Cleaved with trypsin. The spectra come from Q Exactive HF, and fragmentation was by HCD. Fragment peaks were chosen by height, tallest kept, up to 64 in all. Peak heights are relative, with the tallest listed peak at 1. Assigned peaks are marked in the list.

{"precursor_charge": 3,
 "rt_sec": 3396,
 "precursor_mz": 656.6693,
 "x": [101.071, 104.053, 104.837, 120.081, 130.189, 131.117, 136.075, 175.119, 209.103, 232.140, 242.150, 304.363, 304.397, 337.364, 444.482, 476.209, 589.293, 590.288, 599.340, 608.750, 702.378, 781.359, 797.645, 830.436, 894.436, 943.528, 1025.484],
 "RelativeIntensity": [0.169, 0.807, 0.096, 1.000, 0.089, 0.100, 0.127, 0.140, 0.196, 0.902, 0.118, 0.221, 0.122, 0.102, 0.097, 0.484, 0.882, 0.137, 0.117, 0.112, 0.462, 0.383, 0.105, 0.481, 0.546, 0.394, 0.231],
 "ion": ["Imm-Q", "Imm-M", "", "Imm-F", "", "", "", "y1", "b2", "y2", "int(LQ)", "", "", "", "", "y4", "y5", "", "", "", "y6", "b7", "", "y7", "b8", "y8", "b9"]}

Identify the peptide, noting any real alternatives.
AHPDVFNLMLQILEDGR [99%]

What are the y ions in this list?
y1, y2, y4, y5, y6, y7 and y8.

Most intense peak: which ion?
The signal at m/z 120.081 is annotated Imm-F: the immonium ion of phenylalanine.

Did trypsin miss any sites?
No missed sites.